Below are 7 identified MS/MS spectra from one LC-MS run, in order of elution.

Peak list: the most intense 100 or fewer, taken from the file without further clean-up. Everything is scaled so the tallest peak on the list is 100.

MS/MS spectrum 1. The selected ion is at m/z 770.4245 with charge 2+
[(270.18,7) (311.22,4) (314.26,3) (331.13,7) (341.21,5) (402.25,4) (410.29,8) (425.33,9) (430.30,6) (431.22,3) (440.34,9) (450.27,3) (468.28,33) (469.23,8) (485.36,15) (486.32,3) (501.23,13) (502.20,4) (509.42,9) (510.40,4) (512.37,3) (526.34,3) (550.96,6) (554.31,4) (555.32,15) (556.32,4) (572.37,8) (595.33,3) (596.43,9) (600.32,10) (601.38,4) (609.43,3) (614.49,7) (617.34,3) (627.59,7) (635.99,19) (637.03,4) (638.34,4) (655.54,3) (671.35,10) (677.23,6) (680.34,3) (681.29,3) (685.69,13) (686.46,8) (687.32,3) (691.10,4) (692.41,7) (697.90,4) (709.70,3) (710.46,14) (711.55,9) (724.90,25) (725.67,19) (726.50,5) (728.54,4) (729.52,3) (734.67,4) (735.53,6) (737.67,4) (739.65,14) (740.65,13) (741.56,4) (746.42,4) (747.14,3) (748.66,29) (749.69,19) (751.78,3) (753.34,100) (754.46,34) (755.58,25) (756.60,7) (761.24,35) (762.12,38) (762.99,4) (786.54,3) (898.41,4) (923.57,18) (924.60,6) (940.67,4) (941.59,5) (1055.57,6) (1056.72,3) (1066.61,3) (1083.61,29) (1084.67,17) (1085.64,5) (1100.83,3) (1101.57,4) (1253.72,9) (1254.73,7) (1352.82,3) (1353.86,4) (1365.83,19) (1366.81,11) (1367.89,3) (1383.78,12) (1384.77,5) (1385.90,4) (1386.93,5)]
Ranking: {"AVVK(+42.01)C(+57.02)K(+42.01)PTSPGRR": "98%"}
Error: -0.4 ppm | Stretches of unproven order: A1-V2, K6-S9, P10-G11
Assigned peaks: 331.13 [y2] | 485.36 [y4] | 635.99 [y10^2] | 685.69 [y11^2] | 270.18 [b3] | 440.34 [b4] | 600.32 [b5] | 1055.57 [b9] | 1365.83 [b12] | 314.26 [y2-NH3] | 468.28 [y4-NH3] | 554.31 [y5-H2O] | 555.32 [y5-NH3] | 923.57 [y8-NH3] | 1083.61 [y9-NH3] | 1253.72 [y10-NH3] | 1352.82 [y11-NH3] | 753.34 [b6-NH3 or y7-NH3] | 761.24 [p-H2O^2] | 469.23 [y4-NH3 iso1] | 486.32 [y4 iso1] | 556.32 [y5-NH3 iso1] | 601.38 [b5 iso1] | 924.60 [y8-NH3 iso1] | 1056.72 [b9 iso1] | 1084.67 [y9-NH3 iso1] | 1254.73 [y10-NH3 iso1] | 1366.81 [b12 iso1]

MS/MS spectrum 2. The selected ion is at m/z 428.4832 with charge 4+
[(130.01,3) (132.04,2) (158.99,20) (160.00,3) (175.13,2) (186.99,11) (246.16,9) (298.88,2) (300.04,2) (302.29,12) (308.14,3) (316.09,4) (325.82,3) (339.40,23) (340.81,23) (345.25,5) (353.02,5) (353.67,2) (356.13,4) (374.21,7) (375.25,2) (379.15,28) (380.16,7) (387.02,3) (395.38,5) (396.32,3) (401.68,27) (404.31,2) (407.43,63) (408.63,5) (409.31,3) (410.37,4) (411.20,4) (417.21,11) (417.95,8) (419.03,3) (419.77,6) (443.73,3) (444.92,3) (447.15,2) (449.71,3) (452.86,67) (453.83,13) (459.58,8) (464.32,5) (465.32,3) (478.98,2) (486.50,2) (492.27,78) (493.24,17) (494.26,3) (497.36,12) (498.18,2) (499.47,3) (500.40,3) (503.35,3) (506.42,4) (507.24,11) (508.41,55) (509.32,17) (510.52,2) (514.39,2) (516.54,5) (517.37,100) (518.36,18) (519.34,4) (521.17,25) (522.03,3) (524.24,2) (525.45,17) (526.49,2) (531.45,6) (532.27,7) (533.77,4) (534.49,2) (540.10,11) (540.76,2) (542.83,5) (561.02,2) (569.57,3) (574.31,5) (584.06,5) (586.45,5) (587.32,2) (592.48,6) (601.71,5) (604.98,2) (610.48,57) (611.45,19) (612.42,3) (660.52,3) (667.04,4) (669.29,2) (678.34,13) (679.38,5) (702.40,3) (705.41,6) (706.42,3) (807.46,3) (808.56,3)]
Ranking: {"HGLALWEAKMAEKAR": "99%"}
Error: +0.1 ppm | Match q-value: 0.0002 | Stretches of unproven order: G2-L3
Assigned peaks: 175.13 [y1] | 246.16 [y2] | 374.21 [y3] | 503.35 [y4] | 574.31 [y5] | 705.41 [y6] | 417.21 [y7^2] | 452.86 [y8^2] | 302.29 [y8^3] | 517.37 [y9^2] | 610.48 [y10^2] | 407.43 [y10^3] | 525.45 [y14^3] | 308.14 [b3] | 379.15 [b4] | 492.27 [b5] | 678.34 [b6] | 807.46 [b7] | 508.41 [y9-H2O^2] | 158.99 [imm. W] | 375.25 [y3 iso1] | 380.16 [b4 iso1] | 493.24 [b5 iso1] | 679.38 [b6 iso1] | 706.42 [y6 iso1]

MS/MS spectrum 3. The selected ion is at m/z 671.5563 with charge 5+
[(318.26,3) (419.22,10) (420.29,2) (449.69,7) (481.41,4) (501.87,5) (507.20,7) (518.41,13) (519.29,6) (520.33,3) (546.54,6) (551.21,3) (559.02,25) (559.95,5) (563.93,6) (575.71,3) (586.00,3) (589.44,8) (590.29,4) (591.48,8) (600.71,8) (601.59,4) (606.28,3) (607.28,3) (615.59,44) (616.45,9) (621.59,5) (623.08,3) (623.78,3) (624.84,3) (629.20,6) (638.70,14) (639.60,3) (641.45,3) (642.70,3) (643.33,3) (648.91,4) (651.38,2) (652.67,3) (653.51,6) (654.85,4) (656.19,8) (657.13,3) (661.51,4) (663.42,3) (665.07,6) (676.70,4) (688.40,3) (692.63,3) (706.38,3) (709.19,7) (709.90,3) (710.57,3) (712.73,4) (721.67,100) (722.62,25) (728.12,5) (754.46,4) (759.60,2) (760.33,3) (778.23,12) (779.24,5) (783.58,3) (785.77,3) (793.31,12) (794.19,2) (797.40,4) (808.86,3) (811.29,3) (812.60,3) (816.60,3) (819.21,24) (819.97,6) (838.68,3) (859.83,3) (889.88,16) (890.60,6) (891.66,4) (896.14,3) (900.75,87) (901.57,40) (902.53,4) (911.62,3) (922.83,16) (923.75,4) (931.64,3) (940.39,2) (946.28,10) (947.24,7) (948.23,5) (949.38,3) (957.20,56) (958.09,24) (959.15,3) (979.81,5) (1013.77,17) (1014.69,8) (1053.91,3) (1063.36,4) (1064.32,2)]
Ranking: {"GKHKAEYTPHVDTGDYIIVLNADKVAVTGNK": "99%"}
Error: +1.1 ppm | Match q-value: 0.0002 | Stretches of unproven order: G1-E6, Y7-D15, N21-A22, G29-K31
Assigned peaks: 318.26 [y3] | 419.22 [y4] | 518.41 [y5] | 589.44 [y6] | 688.40 [y7] | 816.60 [y8] | 931.64 [y9] | 559.02 [y11^2] | 615.59 [y12^2] | 721.67 [y14^2] | 778.23 [y15^2] | 651.38 [b6] | 819.21 [b15^2] | 900.75 [b16^2] | 600.71 [b16^3] | 957.20 [b17^2] | 638.70 [b17^3] | 1013.77 [b18^2] | 889.88 [b24^3] | 922.83 [b25^3] | 420.29 [y4 iso1] | 519.29 [y5 iso1] | 590.29 [y6 iso1]

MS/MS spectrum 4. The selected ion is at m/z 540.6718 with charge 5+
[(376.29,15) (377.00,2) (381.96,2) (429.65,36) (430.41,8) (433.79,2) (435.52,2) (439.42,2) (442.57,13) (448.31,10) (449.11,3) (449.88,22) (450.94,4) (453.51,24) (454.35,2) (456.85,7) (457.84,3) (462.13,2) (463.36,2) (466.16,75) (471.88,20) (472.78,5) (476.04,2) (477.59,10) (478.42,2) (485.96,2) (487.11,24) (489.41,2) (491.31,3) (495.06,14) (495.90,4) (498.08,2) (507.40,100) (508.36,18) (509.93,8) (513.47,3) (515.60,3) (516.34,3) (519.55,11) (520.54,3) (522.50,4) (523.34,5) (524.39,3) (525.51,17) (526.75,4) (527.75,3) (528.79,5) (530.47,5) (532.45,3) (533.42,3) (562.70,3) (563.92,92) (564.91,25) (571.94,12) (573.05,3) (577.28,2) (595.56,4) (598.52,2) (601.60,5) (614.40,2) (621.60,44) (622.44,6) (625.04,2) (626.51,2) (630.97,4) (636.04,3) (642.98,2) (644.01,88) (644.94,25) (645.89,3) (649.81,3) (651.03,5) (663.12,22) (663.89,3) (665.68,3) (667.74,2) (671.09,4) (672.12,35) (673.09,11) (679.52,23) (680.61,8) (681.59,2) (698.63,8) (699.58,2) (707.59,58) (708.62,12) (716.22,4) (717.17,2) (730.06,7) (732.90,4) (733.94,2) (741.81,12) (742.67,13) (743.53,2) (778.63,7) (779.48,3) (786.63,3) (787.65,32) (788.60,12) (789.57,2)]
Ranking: {"LGLKEGRPFSGVTAC(+57.02)LDFC(+57.02)AHAHR": "90%"}
Error: +0.2 ppm | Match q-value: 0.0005 | Stretches of unproven order: L1-G11, C19-R24
Assigned peaks: 376.29 [y6^2] | 449.88 [y7^2] | 507.40 [y8^2] | 563.92 [y9^2] | 644.01 [y10^2] | 679.52 [y11^2] | 487.11 [y12^3] | 571.94 [b11^2] | 621.60 [b12^2] | 672.12 [b13^2] | 707.59 [b14^2] | 787.65 [b15^2] | 525.51 [b15^3]

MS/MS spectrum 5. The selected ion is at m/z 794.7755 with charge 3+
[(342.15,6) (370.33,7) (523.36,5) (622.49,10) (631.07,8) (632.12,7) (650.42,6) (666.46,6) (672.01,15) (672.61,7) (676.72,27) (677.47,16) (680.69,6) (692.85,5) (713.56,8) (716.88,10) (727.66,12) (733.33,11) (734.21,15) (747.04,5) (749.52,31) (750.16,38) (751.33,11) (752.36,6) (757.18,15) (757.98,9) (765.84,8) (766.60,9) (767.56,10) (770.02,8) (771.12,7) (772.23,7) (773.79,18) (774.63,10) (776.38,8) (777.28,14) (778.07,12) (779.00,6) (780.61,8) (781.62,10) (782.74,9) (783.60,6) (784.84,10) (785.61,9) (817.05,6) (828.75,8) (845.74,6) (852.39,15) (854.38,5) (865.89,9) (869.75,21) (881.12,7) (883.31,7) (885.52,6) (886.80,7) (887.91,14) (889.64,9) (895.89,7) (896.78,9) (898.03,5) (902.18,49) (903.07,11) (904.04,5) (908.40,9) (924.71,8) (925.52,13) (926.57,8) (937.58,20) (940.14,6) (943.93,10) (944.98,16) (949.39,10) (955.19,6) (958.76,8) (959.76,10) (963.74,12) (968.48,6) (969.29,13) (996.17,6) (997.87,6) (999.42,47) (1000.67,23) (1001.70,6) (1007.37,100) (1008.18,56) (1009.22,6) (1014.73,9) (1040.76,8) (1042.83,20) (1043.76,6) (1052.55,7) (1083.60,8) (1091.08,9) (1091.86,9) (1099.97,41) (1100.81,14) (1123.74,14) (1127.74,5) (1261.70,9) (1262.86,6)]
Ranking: {"LANAPFIKVEATKFTEVGYVGK": "99%"}
Error: +2.2 ppm | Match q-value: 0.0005 | Stretches of unproven order: L1-A2, P5-I7, K8-E10, A11-T12, T15-E16, G18-Y19, V20-K22
Assigned peaks: 523.36 [y5] | 622.49 [y6] | 852.39 [y8] | 999.42 [y9] | 1127.74 [y10] | 650.42 [y12^2] | 828.75 [y15^2] | 1007.37 [y18^2] | 672.01 [y18^3] | 1042.83 [y19^2] | 1099.97 [y20^2] | 370.33 [b4] | 1083.60 [b10] | 881.12 [b16^2] | 1040.76 [b19^2] | 937.58 [b9-NH3] | 757.18 [b14-H2O^2 or y21^3]

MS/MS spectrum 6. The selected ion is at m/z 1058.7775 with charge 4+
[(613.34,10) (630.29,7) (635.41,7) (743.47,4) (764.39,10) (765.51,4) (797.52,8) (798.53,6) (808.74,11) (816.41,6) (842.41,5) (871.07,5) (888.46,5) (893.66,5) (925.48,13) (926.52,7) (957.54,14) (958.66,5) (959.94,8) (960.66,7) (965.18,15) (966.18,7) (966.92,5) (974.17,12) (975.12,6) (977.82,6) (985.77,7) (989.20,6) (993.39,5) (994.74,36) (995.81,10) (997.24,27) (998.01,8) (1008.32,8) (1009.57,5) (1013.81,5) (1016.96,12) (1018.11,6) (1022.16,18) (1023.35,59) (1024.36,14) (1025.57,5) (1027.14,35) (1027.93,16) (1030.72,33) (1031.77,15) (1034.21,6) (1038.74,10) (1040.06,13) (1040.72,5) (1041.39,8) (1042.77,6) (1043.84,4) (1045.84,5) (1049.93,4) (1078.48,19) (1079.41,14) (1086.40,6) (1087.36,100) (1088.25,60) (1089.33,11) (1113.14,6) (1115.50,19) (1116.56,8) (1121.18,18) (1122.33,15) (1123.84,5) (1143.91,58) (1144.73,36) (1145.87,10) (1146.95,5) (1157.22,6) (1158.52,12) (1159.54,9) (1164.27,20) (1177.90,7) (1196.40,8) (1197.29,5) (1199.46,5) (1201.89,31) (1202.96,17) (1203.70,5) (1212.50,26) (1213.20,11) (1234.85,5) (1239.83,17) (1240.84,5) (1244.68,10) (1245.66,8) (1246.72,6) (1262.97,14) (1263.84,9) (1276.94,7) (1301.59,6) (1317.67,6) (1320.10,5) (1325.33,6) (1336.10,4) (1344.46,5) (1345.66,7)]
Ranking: {"C(+57.02)VEQIIEKDEGPFYTHLGAGPNVAAIREIMEERFGQK": "99%"}
Error: -0.5 ppm | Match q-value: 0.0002 | Stretches of unproven order: C1-I5, K8-D9, P12-Y14, G18-A19, P21-E31, R33-K37
Assigned peaks: 635.41 [y5] | 764.39 [y6] | 994.74 [y17^2] | 1023.35 [y18^2] | 1087.36 [y20^2] | 1143.91 [y21^2] | 1212.50 [y22^2] | 808.74 [y22^3] | 1262.97 [y23^2] | 1040.06 [y28^3] | 1121.18 [y30^3] | 1201.89 [y32^3] | 630.29 [b5] | 743.47 [b6] | 1115.50 [b9] | 1244.68 [b10] | 1301.59 [b11] | 974.17 [b16^2] | 1030.72 [b17^2] | 613.34 [b5-NH3] | 765.51 [y6 iso1] | 1116.56 [b9 iso1] | 1245.66 [b10 iso1]

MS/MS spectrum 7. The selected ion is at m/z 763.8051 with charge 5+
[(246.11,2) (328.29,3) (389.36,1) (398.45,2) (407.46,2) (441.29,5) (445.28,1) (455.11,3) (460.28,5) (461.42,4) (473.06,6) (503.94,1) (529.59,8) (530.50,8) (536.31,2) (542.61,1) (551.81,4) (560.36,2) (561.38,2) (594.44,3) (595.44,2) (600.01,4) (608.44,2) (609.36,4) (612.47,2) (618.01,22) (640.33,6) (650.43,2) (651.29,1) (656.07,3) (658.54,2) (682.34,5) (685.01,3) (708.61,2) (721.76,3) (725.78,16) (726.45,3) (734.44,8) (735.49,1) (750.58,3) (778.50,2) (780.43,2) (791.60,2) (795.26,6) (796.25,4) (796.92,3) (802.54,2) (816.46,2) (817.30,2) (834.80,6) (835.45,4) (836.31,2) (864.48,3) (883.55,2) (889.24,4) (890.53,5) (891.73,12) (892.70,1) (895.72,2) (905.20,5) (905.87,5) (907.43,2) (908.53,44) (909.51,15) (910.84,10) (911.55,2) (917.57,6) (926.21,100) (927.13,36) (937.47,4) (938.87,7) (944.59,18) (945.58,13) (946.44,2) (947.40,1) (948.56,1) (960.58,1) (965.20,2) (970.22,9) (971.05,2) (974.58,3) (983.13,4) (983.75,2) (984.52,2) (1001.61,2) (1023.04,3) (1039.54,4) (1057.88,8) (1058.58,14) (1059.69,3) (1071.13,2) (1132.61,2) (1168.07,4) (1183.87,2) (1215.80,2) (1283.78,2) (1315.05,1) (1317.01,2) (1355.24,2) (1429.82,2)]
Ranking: {"LIAGPAANSLPPIVDPDPLIPC(+57.02)DLMDGRDAFLTLAR": "90%"}
Error: +2.5 ppm | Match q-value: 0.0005 | Stretches of unproven order: L1-A7, N8-L10, P11-D15, P16-D17, P18-M25, D26-L32, T33-R36
Assigned peaks: 460.28 [y4] | 618.01 [y11^2] | 725.78 [y19^3] | 970.22 [y26^3] | 594.44 [b7] | 908.53 [b10] | 1429.82 [b15] | 890.53 [b10-H2O] | 926.21 [y16^2 or b19^2] | 909.51 [b10 iso1]

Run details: Digestion was done with trypsin. Precursors were fragmented using CID; instrument: LTQ Orbitrap Elite. MS2 resolution: low (0.5 m/z tolerance).